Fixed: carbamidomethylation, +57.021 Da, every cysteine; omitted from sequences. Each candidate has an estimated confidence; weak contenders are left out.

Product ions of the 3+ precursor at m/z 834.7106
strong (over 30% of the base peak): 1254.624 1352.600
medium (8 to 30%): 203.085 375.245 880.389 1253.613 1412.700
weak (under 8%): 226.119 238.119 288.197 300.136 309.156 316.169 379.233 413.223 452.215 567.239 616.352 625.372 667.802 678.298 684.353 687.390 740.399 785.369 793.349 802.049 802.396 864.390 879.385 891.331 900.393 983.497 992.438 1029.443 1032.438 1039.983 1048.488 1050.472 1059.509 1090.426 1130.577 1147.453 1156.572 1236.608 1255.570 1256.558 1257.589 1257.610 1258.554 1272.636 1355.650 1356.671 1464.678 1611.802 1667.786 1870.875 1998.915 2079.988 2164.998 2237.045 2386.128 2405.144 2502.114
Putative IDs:
- APAS[Phospho]PGAGSDAQGPQFGWDHSLHK[Label:2H(4)]: 0.90
Modifications: phosphorylation on S4 and a SILAC label on K24 | Chemical formula: C106H149[2H]4N32O37P | Calculated mass: 2501.1063 Da | Matched intensity: 15% | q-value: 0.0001 | From protein: DDB1- and CUL4-associated factor 12 (DCAF12, Q5T6F0) | Protein positions: 12-35 | Residues the ladder does not order: A1-S4, G6-A7, G8-D10, A11-Q12, P14-Q15, G17-W18, H20-L22, H23-K24
Ions assigned:
mz,ion
1412.700,y12
1048.488,y20^2
983.497,y8
2502.114,prec
309.156,b4-H3PO4
1130.577,y9
625.372,y5
1870.875,y17
802.049,prec-H3PO4^3
891.331,b10
992.438,b12-H3PO4
864.390,b11-H3PO4
1998.915,y19
1611.802,y14
793.349,b10-H3PO4
288.197,y2
1039.983,y20-NH3^2
1090.426,b12
1147.453,b13
2164.998,y21-H3PO4
740.399,y6

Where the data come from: Sample species: Homo sapiens. Proteins were digested with trypsin. Which instrument? Q Exactive HF-X. Processing: isotope clusters collapsed and converted to charge 1; other peaks left as measured.